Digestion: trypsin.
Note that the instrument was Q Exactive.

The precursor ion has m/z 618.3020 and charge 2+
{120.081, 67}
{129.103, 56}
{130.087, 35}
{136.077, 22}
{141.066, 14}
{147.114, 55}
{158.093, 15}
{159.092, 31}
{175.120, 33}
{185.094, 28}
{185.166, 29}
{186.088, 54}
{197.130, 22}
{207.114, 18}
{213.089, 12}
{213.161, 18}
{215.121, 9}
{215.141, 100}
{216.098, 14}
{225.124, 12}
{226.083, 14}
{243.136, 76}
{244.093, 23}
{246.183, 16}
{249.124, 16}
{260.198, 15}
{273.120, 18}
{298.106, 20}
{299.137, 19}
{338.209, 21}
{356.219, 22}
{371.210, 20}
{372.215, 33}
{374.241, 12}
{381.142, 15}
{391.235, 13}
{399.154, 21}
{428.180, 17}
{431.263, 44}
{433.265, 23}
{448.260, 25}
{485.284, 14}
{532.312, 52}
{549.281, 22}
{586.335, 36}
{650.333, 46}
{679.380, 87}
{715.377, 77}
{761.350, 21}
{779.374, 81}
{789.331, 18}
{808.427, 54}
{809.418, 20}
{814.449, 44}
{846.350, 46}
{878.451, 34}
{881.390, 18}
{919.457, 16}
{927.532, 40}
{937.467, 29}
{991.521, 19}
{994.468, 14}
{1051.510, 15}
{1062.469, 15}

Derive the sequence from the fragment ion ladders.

For precursor m/z 618.3020 and charge 2+: neutral mass 1234.589 Da.

y ladder (C-terminus first), start = water + proton (19.018):
y1 147.114: +128.096 = K
y2 260.198: +113.084 = L/I
y3 374.241: +114.043 = N
y4 431.263: +57.022 = G
y5 532.312: +101.049 = T
y6 679.380: +147.068 = F
y7 808.427: +129.047 = E
y8 937.467: +129.040 = E
y9 1051.510: +114.043 = N
From the last y ion to the intact peptide (MH+): 184.09 = possibly P + S (order not shown)

The b ladder begins at 1.007 (a proton) and is read from the N-terminus:
b2 185.094: +184.087 = possibly P + S (order not shown)
b3 299.137: +114.043 = N
b4 428.180: +129.043 = E

What the steps support is [gap 184.087]NEEFTGNLK; they leave the rest open. Each L may be isoleucine.

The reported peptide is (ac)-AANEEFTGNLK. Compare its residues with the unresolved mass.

Gap 184.087 -> (ac)-AA (184.085)
Its calculated mass is 1234.583 Da, and the precursor gives 1234.589.

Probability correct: 99%
Ions assigned:
120.081: immonium F
129.103: y1-H2O
130.087: y1-NH3
147.114: y1
185.094: b2
260.198: y2
273.120: int TGN
299.137: b3
374.241: y3
428.180: b4
431.263: y4
532.312: y5
679.380: y6
808.427: y7
919.457: y8-H2O
937.467: y8
1051.510: y9